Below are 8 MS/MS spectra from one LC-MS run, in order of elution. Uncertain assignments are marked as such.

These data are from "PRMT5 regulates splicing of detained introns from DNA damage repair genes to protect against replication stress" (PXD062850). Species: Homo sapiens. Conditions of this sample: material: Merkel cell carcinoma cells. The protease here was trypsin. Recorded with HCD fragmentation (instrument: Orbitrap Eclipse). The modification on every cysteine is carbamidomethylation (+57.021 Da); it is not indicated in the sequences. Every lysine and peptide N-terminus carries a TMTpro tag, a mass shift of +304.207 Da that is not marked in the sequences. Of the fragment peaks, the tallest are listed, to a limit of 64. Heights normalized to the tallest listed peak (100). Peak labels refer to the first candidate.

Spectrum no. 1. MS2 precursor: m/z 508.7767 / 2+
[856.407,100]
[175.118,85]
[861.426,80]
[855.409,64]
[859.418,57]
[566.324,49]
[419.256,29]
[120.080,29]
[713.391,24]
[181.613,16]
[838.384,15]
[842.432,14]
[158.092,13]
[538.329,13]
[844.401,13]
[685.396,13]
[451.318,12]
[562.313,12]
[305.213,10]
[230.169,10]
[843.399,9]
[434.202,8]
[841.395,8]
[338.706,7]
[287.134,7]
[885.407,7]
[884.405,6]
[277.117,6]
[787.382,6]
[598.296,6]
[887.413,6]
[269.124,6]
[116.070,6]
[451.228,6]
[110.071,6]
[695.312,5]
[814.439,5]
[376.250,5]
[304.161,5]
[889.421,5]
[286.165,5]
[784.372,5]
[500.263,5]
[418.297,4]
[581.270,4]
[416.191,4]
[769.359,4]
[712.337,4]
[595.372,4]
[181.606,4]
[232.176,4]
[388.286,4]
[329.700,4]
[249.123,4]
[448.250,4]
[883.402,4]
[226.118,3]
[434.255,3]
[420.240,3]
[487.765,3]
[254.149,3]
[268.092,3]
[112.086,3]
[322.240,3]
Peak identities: no ion series assigned
Suggested sequence: unknown

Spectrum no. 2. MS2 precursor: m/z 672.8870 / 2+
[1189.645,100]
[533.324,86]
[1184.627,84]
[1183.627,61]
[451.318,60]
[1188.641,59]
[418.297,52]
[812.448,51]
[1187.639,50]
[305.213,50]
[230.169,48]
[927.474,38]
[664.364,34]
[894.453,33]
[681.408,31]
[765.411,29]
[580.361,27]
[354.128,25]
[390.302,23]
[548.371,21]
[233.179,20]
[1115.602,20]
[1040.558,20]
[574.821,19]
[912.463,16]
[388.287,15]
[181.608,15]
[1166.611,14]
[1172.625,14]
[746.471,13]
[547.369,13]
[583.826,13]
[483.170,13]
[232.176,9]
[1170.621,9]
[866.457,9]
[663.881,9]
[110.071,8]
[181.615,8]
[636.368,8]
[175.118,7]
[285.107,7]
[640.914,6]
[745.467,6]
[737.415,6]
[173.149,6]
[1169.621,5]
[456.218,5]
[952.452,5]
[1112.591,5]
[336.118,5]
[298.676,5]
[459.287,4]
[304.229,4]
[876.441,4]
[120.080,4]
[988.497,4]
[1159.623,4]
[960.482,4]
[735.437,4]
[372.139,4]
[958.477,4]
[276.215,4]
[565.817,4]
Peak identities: no ion series assigned
Suggested sequence: not identified

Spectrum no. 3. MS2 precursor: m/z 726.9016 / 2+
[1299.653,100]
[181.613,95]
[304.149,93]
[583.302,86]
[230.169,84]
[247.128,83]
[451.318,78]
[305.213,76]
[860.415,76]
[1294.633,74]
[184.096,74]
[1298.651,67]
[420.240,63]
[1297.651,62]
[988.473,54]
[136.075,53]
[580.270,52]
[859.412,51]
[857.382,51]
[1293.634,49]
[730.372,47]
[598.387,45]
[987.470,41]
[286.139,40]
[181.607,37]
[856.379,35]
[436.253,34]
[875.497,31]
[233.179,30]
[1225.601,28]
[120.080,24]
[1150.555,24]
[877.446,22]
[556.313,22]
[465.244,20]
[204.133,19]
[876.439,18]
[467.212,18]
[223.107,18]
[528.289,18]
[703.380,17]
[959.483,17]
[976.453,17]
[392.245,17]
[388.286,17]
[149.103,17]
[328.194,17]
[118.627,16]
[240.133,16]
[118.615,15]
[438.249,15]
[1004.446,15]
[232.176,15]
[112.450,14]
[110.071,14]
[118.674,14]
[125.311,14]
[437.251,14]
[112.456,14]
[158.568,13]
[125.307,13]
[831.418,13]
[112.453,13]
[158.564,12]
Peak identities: no ion series assigned
Suggested sequence: no reliable match

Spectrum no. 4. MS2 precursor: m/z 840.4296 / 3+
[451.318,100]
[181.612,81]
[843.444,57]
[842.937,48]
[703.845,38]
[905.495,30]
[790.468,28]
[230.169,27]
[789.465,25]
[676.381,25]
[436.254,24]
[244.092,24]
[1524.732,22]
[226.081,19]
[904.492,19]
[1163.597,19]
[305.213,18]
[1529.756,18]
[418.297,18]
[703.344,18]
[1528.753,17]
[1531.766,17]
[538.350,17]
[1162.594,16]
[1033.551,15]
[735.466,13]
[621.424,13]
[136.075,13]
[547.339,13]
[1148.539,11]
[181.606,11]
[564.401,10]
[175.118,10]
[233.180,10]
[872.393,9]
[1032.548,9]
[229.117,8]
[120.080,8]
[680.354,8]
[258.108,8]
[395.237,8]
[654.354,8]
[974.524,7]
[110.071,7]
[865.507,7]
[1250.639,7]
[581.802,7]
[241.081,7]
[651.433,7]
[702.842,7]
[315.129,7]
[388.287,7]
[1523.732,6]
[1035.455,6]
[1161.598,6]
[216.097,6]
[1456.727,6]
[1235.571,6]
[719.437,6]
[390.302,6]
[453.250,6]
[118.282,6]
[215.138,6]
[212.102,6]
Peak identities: no ion series assigned
Suggested sequence: unidentified

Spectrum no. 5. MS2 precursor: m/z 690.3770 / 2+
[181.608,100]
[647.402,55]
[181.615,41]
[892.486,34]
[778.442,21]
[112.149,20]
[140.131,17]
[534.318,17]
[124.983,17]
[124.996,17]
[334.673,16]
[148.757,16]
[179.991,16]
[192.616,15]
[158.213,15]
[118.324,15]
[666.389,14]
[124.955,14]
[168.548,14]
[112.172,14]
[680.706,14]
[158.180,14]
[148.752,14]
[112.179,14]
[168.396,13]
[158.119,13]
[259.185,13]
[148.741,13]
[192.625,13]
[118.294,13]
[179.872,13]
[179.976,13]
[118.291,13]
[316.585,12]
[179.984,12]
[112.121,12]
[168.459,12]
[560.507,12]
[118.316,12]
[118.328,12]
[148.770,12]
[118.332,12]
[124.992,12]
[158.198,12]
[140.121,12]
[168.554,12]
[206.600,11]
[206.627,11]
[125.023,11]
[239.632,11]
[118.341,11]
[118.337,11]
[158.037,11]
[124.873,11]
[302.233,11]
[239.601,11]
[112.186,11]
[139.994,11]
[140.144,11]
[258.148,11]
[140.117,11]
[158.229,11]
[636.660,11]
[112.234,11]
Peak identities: 534.318 -> b3 | 647.402 -> b4 | 778.442 -> b5 | 892.486 -> b6
Suggested sequence: AASLMNLENI
Certainty: very low

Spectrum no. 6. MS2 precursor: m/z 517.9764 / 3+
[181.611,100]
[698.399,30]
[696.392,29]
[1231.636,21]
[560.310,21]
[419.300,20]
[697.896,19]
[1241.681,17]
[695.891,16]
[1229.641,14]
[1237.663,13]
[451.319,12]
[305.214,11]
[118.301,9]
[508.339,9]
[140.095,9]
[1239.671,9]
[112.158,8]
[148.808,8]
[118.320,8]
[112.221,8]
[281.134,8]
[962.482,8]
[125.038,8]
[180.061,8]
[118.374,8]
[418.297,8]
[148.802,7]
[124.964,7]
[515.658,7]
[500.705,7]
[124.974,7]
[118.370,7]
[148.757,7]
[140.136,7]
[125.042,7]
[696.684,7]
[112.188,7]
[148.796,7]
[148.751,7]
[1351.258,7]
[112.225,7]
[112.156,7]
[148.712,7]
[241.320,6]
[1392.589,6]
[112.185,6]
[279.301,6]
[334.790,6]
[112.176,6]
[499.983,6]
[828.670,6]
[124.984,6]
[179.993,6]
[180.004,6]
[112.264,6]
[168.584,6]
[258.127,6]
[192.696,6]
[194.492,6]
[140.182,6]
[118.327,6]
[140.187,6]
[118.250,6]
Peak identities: no ion series assigned
Suggested sequence: no reliable match

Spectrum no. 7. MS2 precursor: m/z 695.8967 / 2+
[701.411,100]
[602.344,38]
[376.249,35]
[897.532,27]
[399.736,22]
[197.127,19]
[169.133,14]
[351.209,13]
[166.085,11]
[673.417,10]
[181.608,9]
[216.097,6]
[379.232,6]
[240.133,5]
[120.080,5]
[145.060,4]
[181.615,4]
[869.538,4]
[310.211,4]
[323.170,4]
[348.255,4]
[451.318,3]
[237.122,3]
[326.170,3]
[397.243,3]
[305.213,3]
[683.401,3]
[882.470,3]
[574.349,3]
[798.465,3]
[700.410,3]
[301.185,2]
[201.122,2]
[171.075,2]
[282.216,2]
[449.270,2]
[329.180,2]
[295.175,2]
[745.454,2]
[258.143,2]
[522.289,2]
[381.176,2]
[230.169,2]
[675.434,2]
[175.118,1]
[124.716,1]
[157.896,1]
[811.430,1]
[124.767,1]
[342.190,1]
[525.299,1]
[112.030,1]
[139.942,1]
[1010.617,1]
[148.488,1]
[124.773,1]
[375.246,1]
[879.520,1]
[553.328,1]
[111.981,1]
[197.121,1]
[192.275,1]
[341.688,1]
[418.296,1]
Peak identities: no ion series assigned
Suggested sequence: unidentified

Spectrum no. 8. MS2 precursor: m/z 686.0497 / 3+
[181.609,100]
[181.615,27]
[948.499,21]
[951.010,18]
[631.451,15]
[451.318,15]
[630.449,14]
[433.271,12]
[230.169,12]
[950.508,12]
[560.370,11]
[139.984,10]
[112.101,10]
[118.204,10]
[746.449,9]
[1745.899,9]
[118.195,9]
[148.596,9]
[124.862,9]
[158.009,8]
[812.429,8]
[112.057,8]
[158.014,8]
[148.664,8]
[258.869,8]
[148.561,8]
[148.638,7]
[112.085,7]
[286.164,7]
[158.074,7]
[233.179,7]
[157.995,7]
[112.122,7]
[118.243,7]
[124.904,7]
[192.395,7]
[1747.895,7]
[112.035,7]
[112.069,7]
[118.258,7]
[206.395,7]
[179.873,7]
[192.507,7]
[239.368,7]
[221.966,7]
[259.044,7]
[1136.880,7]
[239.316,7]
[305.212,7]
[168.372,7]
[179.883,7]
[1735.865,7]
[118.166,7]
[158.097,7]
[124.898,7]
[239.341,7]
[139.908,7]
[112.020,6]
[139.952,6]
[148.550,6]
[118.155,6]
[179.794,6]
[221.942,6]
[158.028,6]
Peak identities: no ion series assigned
Suggested sequence: no reliable match